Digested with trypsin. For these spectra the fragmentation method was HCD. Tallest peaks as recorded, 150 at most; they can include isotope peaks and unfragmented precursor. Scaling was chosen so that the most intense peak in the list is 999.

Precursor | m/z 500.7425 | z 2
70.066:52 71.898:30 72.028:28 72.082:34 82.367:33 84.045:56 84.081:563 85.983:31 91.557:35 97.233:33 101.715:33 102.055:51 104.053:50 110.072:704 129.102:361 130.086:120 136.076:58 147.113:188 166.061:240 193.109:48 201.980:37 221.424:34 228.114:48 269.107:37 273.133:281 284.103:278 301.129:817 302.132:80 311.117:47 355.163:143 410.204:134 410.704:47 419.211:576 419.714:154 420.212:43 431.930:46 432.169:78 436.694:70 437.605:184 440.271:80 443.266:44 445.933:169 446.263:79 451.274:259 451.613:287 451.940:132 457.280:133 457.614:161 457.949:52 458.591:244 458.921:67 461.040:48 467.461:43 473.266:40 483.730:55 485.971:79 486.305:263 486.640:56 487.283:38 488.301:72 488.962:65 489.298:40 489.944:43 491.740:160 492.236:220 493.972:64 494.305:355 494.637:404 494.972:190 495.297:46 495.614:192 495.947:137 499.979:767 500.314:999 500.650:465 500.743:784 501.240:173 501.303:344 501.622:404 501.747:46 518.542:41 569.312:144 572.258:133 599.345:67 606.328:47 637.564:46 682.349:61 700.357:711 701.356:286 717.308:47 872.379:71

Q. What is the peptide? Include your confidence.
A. YHMERHK - very strong, 99%

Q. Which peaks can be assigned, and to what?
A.
147.113,y1
440.271,y3
569.312,y4
700.357,y5
419.211,y6++
301.129,b2
432.169,b3
717.308,b5
129.102,y1-H2O
130.086,y1-NH3
682.349,y5-H2O
410.204,y6-H2O++
273.133,a2
491.740,precursor-H2O++
492.236,precursor-NH3++
500.743,precursor++
84.045,imm E-H2O
84.081,imm K-NH3
102.055,imm E
104.053,imm M
110.072,imm H
136.076,imm Y
302.132,b2 M+1
410.704,y6-H2O++ M+1
419.714,y6++ M+1
420.212,y6++ M+2
501.240,precursor++ M+1
701.356,y5 M+1

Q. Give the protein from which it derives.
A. Zinc finger protein 148 (ZNF148, Q9UQR1), residues 240 to 246; the same sequence is also encoded elsewhere (other genes: 1).

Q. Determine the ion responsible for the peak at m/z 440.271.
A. The ion y3 gives the peak at m/z 440.271; it corresponds to the last 3 residues (RHK), charge 1+.

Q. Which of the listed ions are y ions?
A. y1, y3, y4, y5 and y6.

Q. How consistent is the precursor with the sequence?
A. Error in ppm: -0.4 (calculated m/z 500.7427).